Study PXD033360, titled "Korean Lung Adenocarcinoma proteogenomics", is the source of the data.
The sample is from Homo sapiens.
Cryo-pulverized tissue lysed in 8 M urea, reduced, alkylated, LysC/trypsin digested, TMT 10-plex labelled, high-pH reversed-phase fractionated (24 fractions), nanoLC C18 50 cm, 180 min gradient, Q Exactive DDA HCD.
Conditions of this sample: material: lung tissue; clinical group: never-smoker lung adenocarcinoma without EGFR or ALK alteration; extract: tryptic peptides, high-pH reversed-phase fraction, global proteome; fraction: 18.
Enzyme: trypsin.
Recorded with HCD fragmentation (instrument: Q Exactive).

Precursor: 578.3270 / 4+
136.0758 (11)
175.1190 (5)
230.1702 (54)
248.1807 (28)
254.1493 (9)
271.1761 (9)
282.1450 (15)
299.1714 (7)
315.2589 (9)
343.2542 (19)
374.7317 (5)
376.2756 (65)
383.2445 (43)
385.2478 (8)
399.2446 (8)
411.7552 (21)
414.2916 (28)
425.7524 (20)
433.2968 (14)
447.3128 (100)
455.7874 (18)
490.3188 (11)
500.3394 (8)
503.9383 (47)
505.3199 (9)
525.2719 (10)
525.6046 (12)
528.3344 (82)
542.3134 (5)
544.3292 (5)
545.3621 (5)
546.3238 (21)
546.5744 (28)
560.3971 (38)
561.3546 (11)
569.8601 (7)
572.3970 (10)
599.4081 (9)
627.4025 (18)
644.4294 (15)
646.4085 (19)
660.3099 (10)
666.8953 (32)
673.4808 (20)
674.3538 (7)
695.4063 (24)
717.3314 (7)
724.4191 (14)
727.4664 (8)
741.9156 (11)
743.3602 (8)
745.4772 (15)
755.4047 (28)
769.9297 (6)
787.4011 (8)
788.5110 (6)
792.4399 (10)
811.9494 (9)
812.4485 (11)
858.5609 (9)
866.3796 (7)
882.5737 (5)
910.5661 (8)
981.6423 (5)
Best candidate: [+229.1629]-LANVM[+15.9949]M[+15.9949]GPYRQDLLAK[+229.1629]
Confidence: good, 90%
Alternatives: none found
Modifications: a TMT 6/10/11-plex tag on the N-terminus, oxidation on M5, oxidation on M6 and a TMT 6/10/11-plex tag on K16
Formula: C96[13C]8H174N24[15N]2O28S2
Mass error: +6.4 ppm
Explained intensity: 47%
Backbone bonds with an ion: 11 of 15
Protein: Vinculin (VCL, P18206)
Protein's organism: Homo sapiens
Measured neutral mass: 2309.279 Da
Residues the ladder does not order: P8-Q11
Peak annotations:
136.08 Imm-Y
230.17 cleaved tag
315.26 a1
343.25 b1
376.28 y1
414.29 b2
447.31 y2
500.34 a3
528.33 b3
560.40 y3
599.41 a4
627.40 b4
660.31 internal PYRQD
666.90 y9^2
673.48 y4
695.41 y10^2
788.51 y5